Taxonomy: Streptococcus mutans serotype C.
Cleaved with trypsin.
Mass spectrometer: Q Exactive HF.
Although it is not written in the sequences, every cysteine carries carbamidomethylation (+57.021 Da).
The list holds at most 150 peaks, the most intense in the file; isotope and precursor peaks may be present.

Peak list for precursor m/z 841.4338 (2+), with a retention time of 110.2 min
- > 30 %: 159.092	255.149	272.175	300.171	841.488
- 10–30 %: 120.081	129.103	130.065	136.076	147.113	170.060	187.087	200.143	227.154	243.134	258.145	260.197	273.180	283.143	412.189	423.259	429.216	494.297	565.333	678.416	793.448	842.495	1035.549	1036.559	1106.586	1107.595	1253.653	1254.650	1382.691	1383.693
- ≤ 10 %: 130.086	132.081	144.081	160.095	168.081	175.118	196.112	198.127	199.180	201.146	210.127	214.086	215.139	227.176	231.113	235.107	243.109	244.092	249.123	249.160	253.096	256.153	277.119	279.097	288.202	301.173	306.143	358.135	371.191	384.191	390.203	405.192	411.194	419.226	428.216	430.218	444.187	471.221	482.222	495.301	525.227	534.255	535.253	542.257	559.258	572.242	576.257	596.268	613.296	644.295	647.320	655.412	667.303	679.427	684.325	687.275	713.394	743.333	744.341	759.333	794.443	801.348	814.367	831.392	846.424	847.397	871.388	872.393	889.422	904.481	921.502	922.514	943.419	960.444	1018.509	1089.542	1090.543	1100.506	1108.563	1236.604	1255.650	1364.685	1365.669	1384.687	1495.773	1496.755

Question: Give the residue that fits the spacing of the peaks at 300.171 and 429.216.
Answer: The interval measures 129.045 and matches glutamate (E), residue mass 129.043.

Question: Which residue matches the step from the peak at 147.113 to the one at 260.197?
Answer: Taking the difference yields 113.084, in agreement with leucine or isoleucine (L/I), residue mass 113.084.

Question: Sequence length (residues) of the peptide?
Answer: Residues: 14.

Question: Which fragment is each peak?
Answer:
  120.081 immonium F
  129.103 y1-18
  130.086 y1-17
  136.076 immonium Y
  147.113 y1
  159.092 immonium W
  160.095 immonium W isotope
  215.139 internal LE-28
  235.107 internal AY
  243.109 internal NQ
  243.134 internal LE
  244.092 internal QD
  249.123 internal EF-28
  260.197 y2
  272.175 a2
  273.180 a2 isotope
  277.119 internal EF
  300.171 b2
  301.173 b2 isotope
  306.143 internal AAY
  358.135 internal NQD
  371.191 internal DLAA
  390.203 internal LEF
  419.226 internal LAAY
  423.259 y3
  428.216 internal QDLA
  429.216 b3
  430.218 b3 isotope
  471.221 internal NQDL
  494.297 y4
  495.301 y4 isotope
  565.333 y5
  647.320 b5
  678.416 y6
  793.448 y7
  872.393 b7-17
  889.422 b7
  904.481 y8-17
  921.502 y8
  1018.509 y9-17
  1035.549 y9
  1036.559 y9 isotope
  1100.506 b9-17
  1106.586 y10
  1107.595 y10 isotope
  1253.653 y11
  1254.650 y11 isotope
  1255.650 y11 2nd isotope
  1364.685 y12-18
  1365.669 y12-17
  1382.691 y12
  1383.693 y12 isotope
  1384.687 y12 2nd isotope
  1495.773 y13

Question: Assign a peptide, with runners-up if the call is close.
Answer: WLEFANQDLAAYIK
Confidence: high

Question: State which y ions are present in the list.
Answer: y1, y2, y3, y4, y5, y6, y7, y8, y9, y10, y11, y12 and y13.

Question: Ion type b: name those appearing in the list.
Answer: b2, b3, b5 and b7.

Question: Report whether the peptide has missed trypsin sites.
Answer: No.

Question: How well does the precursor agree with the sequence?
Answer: The calculated m/z equals 841.4329; accordingly, the error equals +1.1 ppm.